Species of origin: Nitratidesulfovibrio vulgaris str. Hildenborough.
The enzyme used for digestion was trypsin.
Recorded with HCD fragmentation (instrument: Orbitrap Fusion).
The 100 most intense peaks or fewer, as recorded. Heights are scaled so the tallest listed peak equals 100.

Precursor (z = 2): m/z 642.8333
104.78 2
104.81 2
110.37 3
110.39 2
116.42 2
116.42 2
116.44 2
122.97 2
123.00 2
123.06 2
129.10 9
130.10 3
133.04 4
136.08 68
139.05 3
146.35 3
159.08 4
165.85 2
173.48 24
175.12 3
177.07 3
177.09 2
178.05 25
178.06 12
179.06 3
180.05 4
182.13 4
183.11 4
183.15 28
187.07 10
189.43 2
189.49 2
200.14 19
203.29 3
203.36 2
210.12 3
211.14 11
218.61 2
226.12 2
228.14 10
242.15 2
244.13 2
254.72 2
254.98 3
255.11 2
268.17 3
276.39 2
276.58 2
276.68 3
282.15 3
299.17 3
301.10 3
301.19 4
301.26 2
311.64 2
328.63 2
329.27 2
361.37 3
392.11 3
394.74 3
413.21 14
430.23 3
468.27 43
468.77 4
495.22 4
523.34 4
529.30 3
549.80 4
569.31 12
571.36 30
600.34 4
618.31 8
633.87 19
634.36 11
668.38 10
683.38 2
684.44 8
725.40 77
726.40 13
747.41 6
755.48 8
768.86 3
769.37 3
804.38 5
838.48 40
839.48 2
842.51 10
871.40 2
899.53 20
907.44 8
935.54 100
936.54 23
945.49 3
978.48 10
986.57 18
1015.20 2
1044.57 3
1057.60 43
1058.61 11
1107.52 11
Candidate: DAYPLGVRPPAE, 99%
Molecular formula: C58H89N15O18 | Precursor mass error: +0.8 ppm | Explained intensity: 49% | Bond coverage: 7 of 11 | Organism: Nitratidesulfovibrio vulgaris | Observed mass: 1283.652 Da
Assignments: 136.08 -> imm Y | 159.08 -> a2 | 183.15 -> internal-PL-CO | 187.07 -> b2 | 211.14 -> internal-PL | 268.17 -> internal-PLG | 413.21 -> y4 | 468.27 -> y9²⁺ | 468.77 -> y9²⁺ 13C | 523.34 -> internal-PLGVR | 549.80 -> y10²⁺ | 569.31 -> y5 | 668.38 -> y6 | 725.40 -> y7 | 726.40 -> y7 13C | 838.48 -> y8 | 839.48 -> y8 13C | 935.54 -> y9 | 936.54 -> y9 13C
Probably mixed in: C[Carbamidomethyl]C[Carbamidomethyl]AADDKEAC[Carbamidomethyl]FAVEGPK, charge 3, m/z 643.27; its peaks: 301.19 -> y3 | 392.11 -> b3 | 430.23 -> y4 | 529.30 -> y5 | 600.34 -> y6 | 747.41 -> y7 | 907.44 -> y8 | 978.48 -> y9 | 1107.52 -> y10